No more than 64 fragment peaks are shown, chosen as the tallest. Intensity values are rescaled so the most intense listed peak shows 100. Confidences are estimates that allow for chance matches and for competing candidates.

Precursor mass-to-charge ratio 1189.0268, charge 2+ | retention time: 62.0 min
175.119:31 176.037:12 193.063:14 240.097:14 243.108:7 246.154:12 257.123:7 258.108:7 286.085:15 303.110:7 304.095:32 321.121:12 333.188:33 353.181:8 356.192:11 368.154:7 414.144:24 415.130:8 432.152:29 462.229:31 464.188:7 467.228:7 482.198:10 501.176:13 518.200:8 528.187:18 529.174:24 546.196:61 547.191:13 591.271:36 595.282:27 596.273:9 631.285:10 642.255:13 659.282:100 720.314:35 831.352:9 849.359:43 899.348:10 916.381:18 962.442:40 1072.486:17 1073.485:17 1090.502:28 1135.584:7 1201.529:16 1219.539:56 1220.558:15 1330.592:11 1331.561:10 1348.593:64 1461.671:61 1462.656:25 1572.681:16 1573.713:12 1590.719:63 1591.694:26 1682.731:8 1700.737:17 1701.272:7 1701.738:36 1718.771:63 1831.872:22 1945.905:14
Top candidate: (fo)-M(ox)QQNIQELEEQLEEEESAR, probability 0.60
Measured neutral mass: 2376.039 Da
Fragment ions:
175.119 31 y_1
176.037 12 b_1
193.063 14 ?
240.097 14 b_2-CH4SO
243.108 7 internal QN
246.154 12 y_2
257.123 7 internal QQ
258.108 7 internal QE
286.085 15 b_2-H2O
303.110 7 ?
304.095 32 b_2
321.121 12 ?
333.188 33 y_3
353.181 8 ?
356.192 11 internal QNI
368.154 7 b_3-CH4SO
414.144 24 b_3-H2O
415.130 8 b_3-NH3
432.152 29 b_3
462.229 31 y_4
464.188 7 ?
467.228 7 ?
482.198 10 b_4-CH4SO
501.176 13 ?
518.200 8 a_4
528.187 18 b_4-H2O
529.174 24 b_4-NH3
546.196 61 b_4
547.191 13 ?
591.271 36 y_5
595.282 27 b_5-CH4SO
596.273 9 ?
631.285 10 a_5
642.255 13 b_5-NH3
659.282 100 b_5
720.314 35 y_6
831.352 9 y_7-H2O
849.359 43 y_7
899.348 10 b_7-NH3
916.381 18 b_7
962.442 40 y_8
1072.486 17 y_9-H2O
1073.485 17 y_9-NH3
1090.502 28 y_9
1135.584 7 ?
1201.529 16 y_10-H2O
1219.539 56 y_10
1220.558 15 ?
1330.592 11 ?
1331.561 10 y_11-NH3
1348.593 64 y_11
1461.671 61 y_12
1462.656 25 ?
1572.681 16 y_13-H2O
1573.713 12 ?
1590.719 63 y_13
1591.694 26 ?
1682.731 8 ?
1700.737 17 y_14-H2O
1701.272 7 ?
1701.738 36 y_14-NH3
1718.771 63 y_14
1831.872 22 y_15
1945.905 14 y_16

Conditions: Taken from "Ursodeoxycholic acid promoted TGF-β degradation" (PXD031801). The material is from Mus musculus. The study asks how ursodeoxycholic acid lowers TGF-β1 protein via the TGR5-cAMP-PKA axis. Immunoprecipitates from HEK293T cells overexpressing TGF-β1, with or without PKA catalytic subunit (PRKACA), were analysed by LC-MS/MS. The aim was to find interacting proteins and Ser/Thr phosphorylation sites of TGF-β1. The proteins were cleaved with trypsin. Precursors were fragmented using HCD; instrument: Orbitrap Fusion Lumos.